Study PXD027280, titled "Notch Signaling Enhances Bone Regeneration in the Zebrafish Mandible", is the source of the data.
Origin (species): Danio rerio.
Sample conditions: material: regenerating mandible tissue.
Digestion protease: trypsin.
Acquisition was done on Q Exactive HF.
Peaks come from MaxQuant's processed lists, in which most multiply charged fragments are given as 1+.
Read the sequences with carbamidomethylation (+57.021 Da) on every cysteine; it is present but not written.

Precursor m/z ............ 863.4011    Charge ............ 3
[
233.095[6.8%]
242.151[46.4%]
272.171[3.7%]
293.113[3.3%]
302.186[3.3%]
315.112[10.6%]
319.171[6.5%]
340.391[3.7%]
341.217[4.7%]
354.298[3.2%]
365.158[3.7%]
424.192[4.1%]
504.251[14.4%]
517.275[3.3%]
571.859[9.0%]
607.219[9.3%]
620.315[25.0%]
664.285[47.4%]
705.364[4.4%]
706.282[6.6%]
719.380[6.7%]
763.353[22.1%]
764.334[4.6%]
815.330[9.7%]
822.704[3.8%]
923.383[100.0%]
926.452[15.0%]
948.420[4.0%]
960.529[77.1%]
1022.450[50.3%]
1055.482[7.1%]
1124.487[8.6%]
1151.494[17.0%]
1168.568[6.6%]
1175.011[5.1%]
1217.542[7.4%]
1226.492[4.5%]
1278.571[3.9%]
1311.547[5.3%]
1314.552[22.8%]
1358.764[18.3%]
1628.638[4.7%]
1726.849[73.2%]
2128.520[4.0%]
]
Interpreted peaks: y8 = 923.38, b9 = 960.53, y9 = 1022.45, y6 = 664.29, b2 = 242.15, int. PVHSAQ = 620.32, y11 = 1314.55, y7 = 763.35, y10 = 1151.49, y5 = 504.25, int. PGC = 315.11, int. PGCYE = 607.22, y20²⁺ = 1124.49, int. PGCYEV = 706.28, y3 = 319.17, y14 = 1628.64, b3 = 341.22, int. HSAQ = 424.19, int. YE = 293.11
Sequence: LQVPVHSAQPGCYEVCVCGQSGR
Conf.: secure, 99%
Modified residues: only the fixed ones
Theoretical neutral mass: 2587.1730 Da
Explained intensity: 69%
Bond coverage: 11 of 22
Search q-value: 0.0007
Source protein: Reversion-inducing cysteine-rich protein with Kazal motifs (reck, A0A0R4IKU3)
Position in protein: 531-553
Species: Danio rerio
Stretches of unproven order: L1-Q2, P4-Q9, P10-C12, G19-Q20, S21-R23